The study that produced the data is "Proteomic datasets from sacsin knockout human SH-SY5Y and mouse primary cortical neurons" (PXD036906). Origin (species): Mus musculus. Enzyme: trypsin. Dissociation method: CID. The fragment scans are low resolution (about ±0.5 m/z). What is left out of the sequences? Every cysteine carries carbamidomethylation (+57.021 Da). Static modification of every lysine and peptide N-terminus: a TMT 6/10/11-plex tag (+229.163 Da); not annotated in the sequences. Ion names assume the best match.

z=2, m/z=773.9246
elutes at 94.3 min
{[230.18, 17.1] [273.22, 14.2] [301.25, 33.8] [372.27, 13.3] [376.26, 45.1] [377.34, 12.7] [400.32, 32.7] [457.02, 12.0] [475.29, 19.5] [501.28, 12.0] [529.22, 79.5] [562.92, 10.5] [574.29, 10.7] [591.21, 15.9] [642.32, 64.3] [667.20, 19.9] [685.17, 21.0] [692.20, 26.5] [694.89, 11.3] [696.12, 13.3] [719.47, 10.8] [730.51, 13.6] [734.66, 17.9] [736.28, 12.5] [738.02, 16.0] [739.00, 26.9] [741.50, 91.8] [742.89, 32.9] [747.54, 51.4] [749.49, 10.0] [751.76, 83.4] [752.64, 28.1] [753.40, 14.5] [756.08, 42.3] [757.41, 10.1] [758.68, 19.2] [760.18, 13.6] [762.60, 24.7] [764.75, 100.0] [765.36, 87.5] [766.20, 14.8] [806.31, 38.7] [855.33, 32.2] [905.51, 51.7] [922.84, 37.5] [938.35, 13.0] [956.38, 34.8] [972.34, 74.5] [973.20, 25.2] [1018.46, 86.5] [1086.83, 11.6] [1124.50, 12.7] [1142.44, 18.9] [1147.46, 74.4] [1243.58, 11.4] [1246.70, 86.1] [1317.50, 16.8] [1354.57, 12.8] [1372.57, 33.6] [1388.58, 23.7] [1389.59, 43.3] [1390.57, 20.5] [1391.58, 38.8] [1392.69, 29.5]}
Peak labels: 591.21 y4; 692.20 y5; 806.31 y6; 905.51 y7; 1018.46 y8; 1147.46 y9; 1246.70 y10; 301.25 b1; 400.32 b2; 529.22 b3; 642.32 b4; 741.50 b5; 855.33 b6; 956.38 b7; 1142.44 b8; 1243.58 b9; 1372.57 b10; 938.35 b7-H2O; 1124.50 b8-H2O; 1354.57 b10-H2O; 273.22 a1; 372.27 a2; 501.28 a3; 574.29 y9++ or y4-NH3; 764.75 precursor-H2O++
Candidates, best first:
#1 AVELVNTWTER (secure)
Modifications: only the fixed ones
Mass error: -0.5 ppm
Bonds covered: 10 of 10
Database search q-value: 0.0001
From protein: FYVE, RhoGEF and PH domain-containing protein 1 (Fgd1, P52734)
Location: 476-486
Precursor neutral mass: 1545.835 Da
Order not fixed by the main ion series: none